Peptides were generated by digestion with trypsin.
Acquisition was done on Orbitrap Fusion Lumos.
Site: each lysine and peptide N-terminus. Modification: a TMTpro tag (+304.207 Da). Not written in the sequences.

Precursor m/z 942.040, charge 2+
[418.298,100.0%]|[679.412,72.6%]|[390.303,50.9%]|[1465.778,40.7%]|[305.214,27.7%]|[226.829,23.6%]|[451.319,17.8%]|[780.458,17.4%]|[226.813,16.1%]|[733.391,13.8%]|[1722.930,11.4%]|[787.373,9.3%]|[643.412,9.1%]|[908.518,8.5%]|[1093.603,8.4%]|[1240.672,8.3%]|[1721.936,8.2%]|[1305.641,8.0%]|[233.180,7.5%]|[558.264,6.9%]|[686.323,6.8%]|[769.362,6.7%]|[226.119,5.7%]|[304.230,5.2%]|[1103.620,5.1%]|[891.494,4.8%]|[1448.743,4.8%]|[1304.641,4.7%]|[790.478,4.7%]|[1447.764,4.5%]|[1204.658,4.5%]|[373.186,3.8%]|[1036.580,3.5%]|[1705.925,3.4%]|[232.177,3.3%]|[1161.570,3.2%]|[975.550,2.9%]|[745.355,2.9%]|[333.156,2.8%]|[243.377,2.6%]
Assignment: IPQFGQQTPMK, very strong, 99%
Mods: only the fixed ones; Molecular formula: C73[13C]14H141N17[15N]4O22S; Calculated monoisotopic mass: 1882.0632 Da; Intensity explained: 79%; Backbone bonds with an ion: 8 of 10; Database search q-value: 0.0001
Assignments:
* 226.119 = int(PQ)
* 305.214 = whole tag
* 333.156 = int(QFG)
* 373.186 = int(PQF)
* 390.303 = a1
* 418.298 = b1
* 451.319 = y1
* 558.264 = int(PQFGQ)
* 643.412 = b3
* 679.412 = y3
* 686.323 = int(PQFGQQ)
* 733.391 = y10^2
* 780.458 = y4
* 790.478 = b4
* 891.494 = y5-NH3
* 908.518 = y5
* 975.550 = b6
* 1036.580 = y6
* 1093.603 = y7
* 1103.620 = b7
* 1204.658 = b8
* 1240.672 = y8
* 1447.764 = y10-H2O
* 1448.743 = y10-NH3
* 1465.778 = y10